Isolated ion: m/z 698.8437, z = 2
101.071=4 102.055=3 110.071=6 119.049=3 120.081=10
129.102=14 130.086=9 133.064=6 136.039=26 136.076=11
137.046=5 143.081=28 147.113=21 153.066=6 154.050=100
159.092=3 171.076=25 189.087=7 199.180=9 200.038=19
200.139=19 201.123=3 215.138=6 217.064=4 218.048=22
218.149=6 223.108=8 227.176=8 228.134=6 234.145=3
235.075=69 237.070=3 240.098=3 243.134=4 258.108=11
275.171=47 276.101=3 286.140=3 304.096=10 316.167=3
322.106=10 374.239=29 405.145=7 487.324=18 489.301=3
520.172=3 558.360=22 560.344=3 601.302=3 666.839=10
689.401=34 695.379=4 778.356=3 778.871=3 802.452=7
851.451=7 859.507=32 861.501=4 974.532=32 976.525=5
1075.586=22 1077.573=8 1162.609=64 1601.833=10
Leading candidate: SM[Oxidation]STDGLMALVGAK, probability 99%
Mods: oxidation on M2 | Formula: C57H101N15O21S2 | Calculated monoisotopic mass: 1395.6738 Da | Explained intensity: 60% | Species: Danio rerio | Neutral mass: 1395.673 Da
Fragment matches:
101.071=4(none) 102.055=3(none) 110.071=6(none) 119.049=3(none) 120.081=10(none)
129.102=14(y1-H2O) 130.086=9(y1-NH3) 133.064=6(none) 136.039=26(none) 136.076=11(none)
137.046=5(none) 143.081=28(none) 147.113=21(y1) 153.066=6(none) 154.050=100(none)
159.092=3(none) 171.076=25(b2-CH4SO) 189.087=7(int(ST)) 199.180=9(none) 200.038=19(none)
200.139=19(y2-H2O) 201.123=3(y2-NH3) 215.138=6(none) 217.064=4(b2-H2O) 218.048=22(none)
218.149=6(y2) 223.108=8(none) 227.176=8(none) 228.134=6(int(VGA)) 234.145=3(none)
235.075=69(b2) 237.070=3(none) 240.098=3(none) 243.134=4(none) 258.108=11(b3-CH4SO)
275.171=47(y3) 276.101=3(none) 286.140=3(int(DGL)) 304.096=10(b3-H2O) 316.167=3(int(LMA))
322.106=10(b3) 374.239=29(y4) 405.145=7(b4-H2O) 487.324=18(y5) 489.301=3(none)
520.172=3(b5-H2O) 558.360=22(y6) 560.344=3(none) 601.302=3(none) 666.839=10(p-CH4SO^2)
689.401=34(y7) 695.379=4(none) 778.356=3(none) 778.871=3(none) 802.452=7(none)
851.451=7(none) 859.507=32(y9) 861.501=4(none) 974.532=32(y10) 976.525=5(none)
1075.586=22(y11) 1077.573=8(none) 1162.609=64(y12) 1601.833=10(none)

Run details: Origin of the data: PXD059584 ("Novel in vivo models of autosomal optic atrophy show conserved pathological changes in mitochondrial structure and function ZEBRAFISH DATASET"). The sample material stems from Danio rerio. Proteolytic enzyme: trypsin. The mass spectrometer was Q Exactive. Note that fragments of known charge are reported as if singly charged.